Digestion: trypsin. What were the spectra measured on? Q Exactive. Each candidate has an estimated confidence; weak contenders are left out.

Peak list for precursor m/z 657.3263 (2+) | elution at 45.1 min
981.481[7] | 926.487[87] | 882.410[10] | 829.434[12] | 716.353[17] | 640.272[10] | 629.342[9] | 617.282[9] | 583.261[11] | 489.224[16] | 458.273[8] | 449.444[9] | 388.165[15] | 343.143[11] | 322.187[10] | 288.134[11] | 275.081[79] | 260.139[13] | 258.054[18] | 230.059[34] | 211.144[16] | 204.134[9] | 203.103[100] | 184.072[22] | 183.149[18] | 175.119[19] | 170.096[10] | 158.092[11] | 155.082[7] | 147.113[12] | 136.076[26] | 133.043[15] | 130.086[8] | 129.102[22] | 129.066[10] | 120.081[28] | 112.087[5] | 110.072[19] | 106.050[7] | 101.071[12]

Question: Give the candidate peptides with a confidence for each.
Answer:
  C(cam)NLPIVQGPC(cam)R: 99%

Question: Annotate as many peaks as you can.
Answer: 926.487 = y8; 275.081 = b2; 175.119 = y1; 258.054 = b2-NH3; 716.353 = y6; 489.224 = y4; 388.165 = b3; 133.043 = a1; 829.434 = y7; 101.071 = Q immonium; 158.092 = y1-NH3; 617.282 = y5; 112.087 = R-NH3 immonium

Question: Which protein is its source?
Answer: Inter-alpha-trypsin inhibitor (P04365), residues 63 to 73; it is shared, with other genes numbering 1.

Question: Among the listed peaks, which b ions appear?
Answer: b2 and b3.